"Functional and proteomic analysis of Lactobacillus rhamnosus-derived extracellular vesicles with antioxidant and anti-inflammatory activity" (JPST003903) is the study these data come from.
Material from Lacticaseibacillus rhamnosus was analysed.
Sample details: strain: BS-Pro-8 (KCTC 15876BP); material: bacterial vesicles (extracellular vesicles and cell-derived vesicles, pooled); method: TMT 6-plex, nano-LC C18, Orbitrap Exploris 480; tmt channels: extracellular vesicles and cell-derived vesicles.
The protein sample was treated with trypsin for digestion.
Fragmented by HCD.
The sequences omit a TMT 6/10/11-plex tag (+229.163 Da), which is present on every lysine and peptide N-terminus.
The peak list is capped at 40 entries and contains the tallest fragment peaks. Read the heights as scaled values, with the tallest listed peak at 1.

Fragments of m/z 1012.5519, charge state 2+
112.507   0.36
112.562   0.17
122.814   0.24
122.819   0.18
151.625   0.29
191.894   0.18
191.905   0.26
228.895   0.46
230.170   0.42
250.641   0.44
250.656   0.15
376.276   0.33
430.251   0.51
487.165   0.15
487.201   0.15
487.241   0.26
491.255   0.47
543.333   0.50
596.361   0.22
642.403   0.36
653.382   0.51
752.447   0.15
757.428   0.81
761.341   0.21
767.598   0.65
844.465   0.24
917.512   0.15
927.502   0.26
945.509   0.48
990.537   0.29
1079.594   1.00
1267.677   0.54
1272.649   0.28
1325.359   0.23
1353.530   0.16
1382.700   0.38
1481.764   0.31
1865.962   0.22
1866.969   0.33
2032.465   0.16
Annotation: [(230.170, "cleaved tag"), (376.276, "y1"), (430.251, "b2"), (543.333, "b3"), (596.361, "y3"), (642.403, "b4"), (653.382, "y4"), (752.447, "y5"), (757.428, "b5"), (844.465, "b6"), (917.512, "a7"), (927.502, "b7-H2O"), (945.509, "b7"), (1079.594, "y8"), (1267.677, "y10"), (1272.649, "b10"), (1382.700, "y11"), (1481.764, "y12")]
Best candidate: AEIVDSTPTEVGGYK
Probability: 99%
Modified residues: only the fixed ones | Theoretical neutral mass: 2023.0879 Da | Error: +0.6 ppm | Intensity explained: 55% | Bond coverage: 10 of 14 | Observed mass: 2023.089 Da | Order not fixed by the main ion series: A1-E2, P8-E10, G13-Y14